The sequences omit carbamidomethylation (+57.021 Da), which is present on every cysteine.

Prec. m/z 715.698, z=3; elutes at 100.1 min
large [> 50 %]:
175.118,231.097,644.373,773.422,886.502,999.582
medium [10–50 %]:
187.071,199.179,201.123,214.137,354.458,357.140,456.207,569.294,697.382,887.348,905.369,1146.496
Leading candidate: QPGEYGADSIQILEGLEAVR
Estimated confidence: 90%
Molecular formula: C93H149N25O33
Calculated monoisotopic mass: 2144.0750 Da
Matched intensity: 69%
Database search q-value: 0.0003
Source protein: DNA gyrase subunit B (gyrB, A0AAJ5VBE1)
Location: 30-49
Observed mass: 2144.072 Da
Marked peaks:
  773.42 y7
  886.50 y8
  644.37 y6
  175.12 y1
  999.58 y9
  1146.50 b11
  187.07 internal GE
  887.35 b9-H2O
  905.37 b9
  201.12 internal SI

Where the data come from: Sample species: Microbacterium sp. Experimental condition: strain: HG3. The peptides come from proteins digested with trypsin. Analysis was carried out on Q Exactive HF.